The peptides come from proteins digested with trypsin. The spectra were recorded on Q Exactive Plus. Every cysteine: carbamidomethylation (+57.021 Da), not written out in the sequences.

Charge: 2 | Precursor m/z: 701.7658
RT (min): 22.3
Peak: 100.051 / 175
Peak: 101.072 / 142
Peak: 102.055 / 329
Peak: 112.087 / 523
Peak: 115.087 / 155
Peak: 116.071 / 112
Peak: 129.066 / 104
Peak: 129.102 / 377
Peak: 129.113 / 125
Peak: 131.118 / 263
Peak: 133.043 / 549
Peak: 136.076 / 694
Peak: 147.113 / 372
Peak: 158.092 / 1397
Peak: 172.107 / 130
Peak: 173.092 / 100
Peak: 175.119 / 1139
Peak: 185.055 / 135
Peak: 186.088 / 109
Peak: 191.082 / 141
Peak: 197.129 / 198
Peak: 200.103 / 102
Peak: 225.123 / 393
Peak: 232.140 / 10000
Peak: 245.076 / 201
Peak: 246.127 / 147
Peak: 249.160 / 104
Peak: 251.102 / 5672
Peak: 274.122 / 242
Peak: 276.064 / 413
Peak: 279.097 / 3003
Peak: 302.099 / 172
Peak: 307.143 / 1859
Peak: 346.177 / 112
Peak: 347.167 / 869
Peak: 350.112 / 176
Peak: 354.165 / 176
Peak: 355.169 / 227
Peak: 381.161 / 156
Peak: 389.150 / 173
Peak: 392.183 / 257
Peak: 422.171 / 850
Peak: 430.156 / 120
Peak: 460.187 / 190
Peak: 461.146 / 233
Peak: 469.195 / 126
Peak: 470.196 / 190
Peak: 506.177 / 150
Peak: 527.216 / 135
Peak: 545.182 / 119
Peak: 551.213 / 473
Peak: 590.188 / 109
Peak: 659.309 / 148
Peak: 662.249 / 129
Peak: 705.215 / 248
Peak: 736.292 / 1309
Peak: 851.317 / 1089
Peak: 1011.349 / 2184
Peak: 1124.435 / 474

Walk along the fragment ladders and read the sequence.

Converting the precursor at m/z 701.7658 (2+) to neutral mass gives 1401.517 Da.

Stepping through the y ions from the C-terminus, beginning from water plus a proton (19.018):
y1 147.113: +128.095 = K
y2 307.143: +160.030 = C(+57.02)
y3 422.171: +115.028 = D
y4 551.213: +129.042 = E
y6 736.292: +185.079 = a gap that fits A + N, or G + Q (order open)
y7 851.317: +115.025 = D
y8 1011.349: +160.032 = C(+57.02)
y9 1124.435: +113.086 = L/I
Step from the final y ion to the whole peptide (MH+): 278.09 = a gap that fits D + Y, or F + M, or M + M(+15.99) (order open)

b series, read from the N-terminus, beginning at a proton (1.007):
b2 279.097: +278.090 = a gap that fits D + Y, or F + M, or M + M(+15.99) (order open)
b3 392.183: +113.086 = L/I

Together the steps give (278.090 Da)LCD(185.079 Da)EDCK, with each open stretch written as its mass. Mass does not tell L from I, so L stands for either.

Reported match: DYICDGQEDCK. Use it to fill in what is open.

278.090: DY, 278.090 by calculation
185.079: GQ, 185.080 by calculation
Peptide mass: 1401.518 Da (calculated).

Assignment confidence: secure, 99%
Fragment matches:
- y1+, 147.113
- y2+, 307.143
- y3+, 422.171
- y4+, 551.213
- y6+, 736.292
- y7+, 851.317
- y8+, 1011.349
- y8++, 506.177
- y9+, 1124.435
- b2+, 279.097
- b3+, 392.183
- y1-H2O+, 129.102
- y5-NH3+, 662.249
- a2+, 251.102
- int GQ-CO, 158.092
- int GQ, 186.088
- int ED, 245.076
- int IC-CO, 246.127
- int IC, 274.122
- int CD, 276.064
- int ICD, 389.150
- int DGQE, 430.156
- int CDGQ, 461.146
- Q immonium, 101.072
- E immonium, 102.055
- C(cam) immonium, 133.043
- Y immonium, 136.076